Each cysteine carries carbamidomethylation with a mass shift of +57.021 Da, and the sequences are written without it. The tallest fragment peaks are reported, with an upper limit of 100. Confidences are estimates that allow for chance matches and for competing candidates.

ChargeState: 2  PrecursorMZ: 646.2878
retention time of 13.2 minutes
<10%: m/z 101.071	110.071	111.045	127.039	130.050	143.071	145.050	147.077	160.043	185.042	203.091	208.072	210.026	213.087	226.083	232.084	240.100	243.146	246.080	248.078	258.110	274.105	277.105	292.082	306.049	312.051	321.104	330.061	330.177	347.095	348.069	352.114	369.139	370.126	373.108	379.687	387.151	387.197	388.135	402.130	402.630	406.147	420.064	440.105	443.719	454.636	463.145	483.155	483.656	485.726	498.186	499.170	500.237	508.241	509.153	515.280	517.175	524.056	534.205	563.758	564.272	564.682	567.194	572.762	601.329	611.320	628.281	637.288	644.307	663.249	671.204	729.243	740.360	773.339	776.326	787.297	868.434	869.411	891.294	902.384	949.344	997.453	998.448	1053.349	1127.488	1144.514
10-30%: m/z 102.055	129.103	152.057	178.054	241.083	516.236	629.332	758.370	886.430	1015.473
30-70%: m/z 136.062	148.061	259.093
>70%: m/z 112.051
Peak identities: y2-H2O (259.093), y1 (148.061), E immonium (102.055), b10 (1015.473), b8 (758.370), b9 (886.430), b7 (629.332), b11 (1144.514), y3-H2O (388.135), y2 (277.105), y1-H2O (130.050), Q immonium (101.071), b10++ (508.241), y4 (534.205), b11++ (572.762), y3 (406.147), y4-NH3 (517.175), b8-H2O (740.360), precursor-H2O++ (637.288), b3 (243.146), b9++ (443.719), b9-NH3 (869.411), b10-NH3 (998.448), b10-H2O (997.453), internal-ELEQ (500.237), internal-EQE (387.151), internal-EQE-H2O (369.139), b7-H2O (611.320), b5 (387.197), y6 (776.326), b4 (330.177), b11-NH3 (1127.488), internal-SGE (274.105), y5 (663.249), a7 (601.329), b11-H2O++ (563.758), b8++ (379.687)
Candidates:
1. GGKSGELEQEEE [99%]
Error: +2.7 ppm; Share of listed intensity explained: 42%; Backbone bonds with an ion: 9 of 11; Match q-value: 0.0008; Observed mass: 1290.561 Da; Peptide ends: one end was not made by the enzyme; Residues whose order the peaks leave open: G1-K3

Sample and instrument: The sample was taken from Homo sapiens. Conditions of this sample: genotype: PCSK1 knockout. Proteins were proteolysed with trypsin. Which instrument? Orbitrap Exploris 480.